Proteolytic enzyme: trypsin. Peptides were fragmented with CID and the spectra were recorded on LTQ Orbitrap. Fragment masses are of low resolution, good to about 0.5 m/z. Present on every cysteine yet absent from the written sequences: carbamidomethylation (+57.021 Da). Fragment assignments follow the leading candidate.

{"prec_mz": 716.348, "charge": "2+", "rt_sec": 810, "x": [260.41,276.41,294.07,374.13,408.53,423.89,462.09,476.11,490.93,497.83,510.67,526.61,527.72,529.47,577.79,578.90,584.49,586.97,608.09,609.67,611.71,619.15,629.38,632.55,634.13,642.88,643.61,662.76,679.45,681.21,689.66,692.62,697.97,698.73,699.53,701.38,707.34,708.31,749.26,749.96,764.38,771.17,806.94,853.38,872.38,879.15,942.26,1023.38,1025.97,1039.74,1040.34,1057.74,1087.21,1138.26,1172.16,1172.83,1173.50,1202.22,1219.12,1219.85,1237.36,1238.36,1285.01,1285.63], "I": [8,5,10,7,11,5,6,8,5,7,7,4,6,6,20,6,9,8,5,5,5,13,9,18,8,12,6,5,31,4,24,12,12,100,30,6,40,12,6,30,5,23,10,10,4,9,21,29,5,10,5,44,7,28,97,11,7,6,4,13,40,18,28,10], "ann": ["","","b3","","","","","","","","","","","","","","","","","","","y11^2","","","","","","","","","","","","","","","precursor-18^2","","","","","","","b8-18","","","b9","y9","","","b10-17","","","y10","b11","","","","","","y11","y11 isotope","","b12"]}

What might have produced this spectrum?
GHVDGNKYADDIK (prob. 99%)

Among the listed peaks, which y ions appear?
y9, y10 and y11.

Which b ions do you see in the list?
b3, b9, b11 and b12.